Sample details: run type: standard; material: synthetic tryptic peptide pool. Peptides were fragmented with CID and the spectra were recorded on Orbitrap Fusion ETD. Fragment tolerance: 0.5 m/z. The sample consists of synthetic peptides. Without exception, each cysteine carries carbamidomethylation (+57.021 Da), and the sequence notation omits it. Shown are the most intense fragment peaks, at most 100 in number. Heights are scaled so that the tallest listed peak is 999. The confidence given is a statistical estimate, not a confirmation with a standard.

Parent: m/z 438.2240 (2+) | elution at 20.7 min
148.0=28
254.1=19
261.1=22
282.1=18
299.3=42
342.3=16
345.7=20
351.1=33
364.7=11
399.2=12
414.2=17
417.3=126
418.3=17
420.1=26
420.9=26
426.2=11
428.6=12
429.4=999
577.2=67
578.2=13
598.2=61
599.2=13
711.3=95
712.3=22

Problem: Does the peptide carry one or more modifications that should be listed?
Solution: No modifications to list.

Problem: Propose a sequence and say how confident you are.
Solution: QGICRLE
ID confidence: 99%
Other possibilities: none close

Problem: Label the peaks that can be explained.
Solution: 429.4: precursor-H2O²⁺ | 417.3: y_3 | 711.3: b_6-NH3 | 577.2: y_4 | 598.2: b_5-NH3 | 148.0: y_1 | 261.1: y_2 | 712.3: b_6-NH3 13C | 345.7: y_5²⁺ | 282.1: b_3-NH3 | 418.3: y_3 13C | 578.2: y_4 13C | 599.2: b_5-NH3 13C